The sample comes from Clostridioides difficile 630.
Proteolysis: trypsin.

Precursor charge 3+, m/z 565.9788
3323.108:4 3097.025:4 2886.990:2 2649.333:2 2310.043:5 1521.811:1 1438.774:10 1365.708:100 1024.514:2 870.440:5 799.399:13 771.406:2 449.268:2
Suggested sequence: TRPVESEAPGIIDRR (prob. 0.90)
PTMs: none; Calculated monoisotopic mass: 1694.9064 Da; Share of listed intensity explained: 89%; Protein: ATP synthase subunit alpha (atpA, Q180W8)
Annotated peaks: 1365.71 -> b13, 799.40 -> b7, 1438.77 -> y13, 870.44 -> b8, 1024.51 -> b10, 771.41 -> a7, 449.27 -> y8++, 1521.81 -> b14